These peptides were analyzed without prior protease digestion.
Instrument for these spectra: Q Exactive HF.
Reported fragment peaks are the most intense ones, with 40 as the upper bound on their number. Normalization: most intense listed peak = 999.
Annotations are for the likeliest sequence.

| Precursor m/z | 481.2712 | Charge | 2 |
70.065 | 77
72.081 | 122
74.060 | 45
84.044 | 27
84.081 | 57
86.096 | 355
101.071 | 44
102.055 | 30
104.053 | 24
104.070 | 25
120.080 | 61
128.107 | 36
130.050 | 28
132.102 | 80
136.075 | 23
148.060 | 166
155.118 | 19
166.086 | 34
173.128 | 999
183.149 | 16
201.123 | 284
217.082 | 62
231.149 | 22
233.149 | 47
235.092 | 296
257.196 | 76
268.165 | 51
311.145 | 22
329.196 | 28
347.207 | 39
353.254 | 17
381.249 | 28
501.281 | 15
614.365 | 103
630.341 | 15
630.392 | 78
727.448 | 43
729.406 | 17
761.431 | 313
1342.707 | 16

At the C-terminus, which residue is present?
E (glutamate).

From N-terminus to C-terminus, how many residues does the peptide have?
It has 9 residues.

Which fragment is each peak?
y1 at 148.060 | y2 at 235.092 | b3 at 347.207 | b5 at 501.281 | b6 at 614.365 | b7 at 727.448 | y1-H2O at 130.050 | y2-H2O at 217.082 | b3-H2O at 329.196 | int PGI at 268.165 | int PGII at 381.249 | imm(P) at 70.065 | imm(E-H2O) at 84.044 | imm(K-NH3) at 84.081 | imm(L/I) at 86.096 | imm(E) at 102.055 | imm(F) at 120.080

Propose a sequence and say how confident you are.
KAFPGIISE
Confidence: 99%

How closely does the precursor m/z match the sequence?
Calculated m/z 481.2713 implies an error of -0.2 ppm.

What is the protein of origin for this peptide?
Ankyrin repeat domain-containing protein 11 (ANKRD11, Q6UB99, Homo sapiens), residues 1089 to 1097.